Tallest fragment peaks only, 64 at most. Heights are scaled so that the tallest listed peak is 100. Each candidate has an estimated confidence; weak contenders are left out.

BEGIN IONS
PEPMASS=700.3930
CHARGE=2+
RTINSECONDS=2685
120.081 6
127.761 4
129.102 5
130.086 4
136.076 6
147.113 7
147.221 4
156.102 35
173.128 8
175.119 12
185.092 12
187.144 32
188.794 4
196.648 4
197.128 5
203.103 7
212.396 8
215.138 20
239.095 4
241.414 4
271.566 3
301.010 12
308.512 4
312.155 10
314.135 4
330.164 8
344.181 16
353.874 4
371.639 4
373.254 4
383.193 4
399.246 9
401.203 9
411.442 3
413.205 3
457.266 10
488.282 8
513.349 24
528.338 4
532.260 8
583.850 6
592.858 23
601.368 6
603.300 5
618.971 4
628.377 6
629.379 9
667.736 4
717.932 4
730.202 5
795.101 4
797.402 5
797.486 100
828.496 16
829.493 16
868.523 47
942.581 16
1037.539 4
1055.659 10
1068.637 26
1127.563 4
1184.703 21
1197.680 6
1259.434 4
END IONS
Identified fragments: [(175.119, "y1"), (185.092, "b2-H2O"), (203.103, "b2"), (314.135, "b3-H2O"), (373.254, "y3"), (383.193, "EK(lac)A-H2O internal"), (399.246, "y7++"), (401.203, "EK(lac)A internal"), (488.282, "y4"), (532.260, "b4"), (601.368, "y5"), (603.300, "b5"), (797.486, "y7"), (868.523, "y8"), (1068.637, "y9"), (1197.680, "y10")]
Shortlist:
  TTEK(lac)APVIDVVR (prob. 90%)
Mods: lactylation on K4 | Chemical formula: C61H106N16O21 | Precursor mass error: -0.3 ppm | Share of listed intensity explained: 38% | Bonds covered: 8 of 11

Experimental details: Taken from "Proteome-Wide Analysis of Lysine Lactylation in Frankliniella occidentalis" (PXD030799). Source organism: Frankliniella sp. BIOUG14947-G11. Sample conditions: material: whole insect; extract: anti-lactyllysine immunoaffinity enrichment. The protease here was trypsin. MS/MS on Q Exactive HF, fragmentation by HCD.